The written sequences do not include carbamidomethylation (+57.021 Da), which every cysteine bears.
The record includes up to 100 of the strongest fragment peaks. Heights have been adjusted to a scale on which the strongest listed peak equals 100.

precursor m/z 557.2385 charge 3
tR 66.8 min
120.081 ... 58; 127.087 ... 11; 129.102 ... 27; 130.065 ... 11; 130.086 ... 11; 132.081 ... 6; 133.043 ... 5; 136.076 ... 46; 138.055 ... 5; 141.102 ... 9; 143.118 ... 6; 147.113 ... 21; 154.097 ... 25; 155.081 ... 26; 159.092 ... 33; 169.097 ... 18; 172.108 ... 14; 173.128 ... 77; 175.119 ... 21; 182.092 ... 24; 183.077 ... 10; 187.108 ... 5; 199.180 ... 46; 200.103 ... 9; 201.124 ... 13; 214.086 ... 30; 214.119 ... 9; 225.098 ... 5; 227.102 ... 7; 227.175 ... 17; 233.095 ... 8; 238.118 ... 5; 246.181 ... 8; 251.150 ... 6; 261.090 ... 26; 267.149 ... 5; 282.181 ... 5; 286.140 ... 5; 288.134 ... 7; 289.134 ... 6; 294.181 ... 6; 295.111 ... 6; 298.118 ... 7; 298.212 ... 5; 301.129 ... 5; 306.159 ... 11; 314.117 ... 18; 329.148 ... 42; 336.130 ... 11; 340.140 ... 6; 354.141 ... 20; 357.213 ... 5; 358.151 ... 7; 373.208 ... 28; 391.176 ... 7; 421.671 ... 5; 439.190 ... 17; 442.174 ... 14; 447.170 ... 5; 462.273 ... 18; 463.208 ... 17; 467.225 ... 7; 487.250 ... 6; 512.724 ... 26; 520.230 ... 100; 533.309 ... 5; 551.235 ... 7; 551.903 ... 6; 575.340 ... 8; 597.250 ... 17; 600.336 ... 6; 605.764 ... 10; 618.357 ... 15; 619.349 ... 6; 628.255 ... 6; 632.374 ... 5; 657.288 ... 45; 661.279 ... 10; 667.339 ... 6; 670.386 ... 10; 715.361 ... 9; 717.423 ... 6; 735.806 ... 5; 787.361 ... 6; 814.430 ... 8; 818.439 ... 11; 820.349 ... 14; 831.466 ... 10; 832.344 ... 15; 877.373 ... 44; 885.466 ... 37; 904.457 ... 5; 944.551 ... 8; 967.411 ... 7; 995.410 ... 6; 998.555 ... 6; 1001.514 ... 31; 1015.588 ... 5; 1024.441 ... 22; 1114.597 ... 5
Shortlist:
* QAMEWFGYHGGACR - near certain, 99%
Mods: only the fixed ones; Chemical formula: C73H100N22O20S2; Share of listed intensity explained: 47%; Protein: 4-hydroxy-2-oxoglutarate aldolase, mitochondrial (hoga1, A0A8C4DU53); Position in protein: 291-304; Organism: Dicentrarchus labrax; Measured neutral mass: 1668.694 Da; Order taken from the database: Q1-A2, M3-E4, G11-C13
Ion assignments: y1 +R = 175.119; y4 +GAC = 463.208; y5 +G = 520.230; y6 +H = 657.288; y6++ = 329.148; y7 +Y = 820.349; y8 +G = 877.373; y8++ = 439.190; y9 +F = 1024.441; y9++ = 512.724; y10++ +W = 605.764; y12++ +ME = 735.806; b2 +QA = 200.103; y10-NH3++ = 597.250; y11-H2O++ = 661.279; b2-H2O = 182.092; b2-NH3 = 183.077; b3-NH3 = 314.117; b4-H2O = 442.174; b5-H2O = 628.255; b7-H2O = 832.344; b8-H2O = 995.410; a2 = 172.108; precursor-H2O+++ = 551.235; ME-CO internal = 233.095; ME internal = 261.090; YH internal = 301.129; GYH internal = 358.151; WFG internal = 391.176; MEW internal = 447.170; imm F = 120.081; imm C(cam) = 133.043; imm Y = 136.076; imm W = 159.092

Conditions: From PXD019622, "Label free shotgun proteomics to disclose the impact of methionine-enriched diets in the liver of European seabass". The material is from Dicentrarchus labrax. Recorded for this sample: material: liver; time: 85 days of feeding. Digest: trypsin. Acquisition was done on Q Exactive.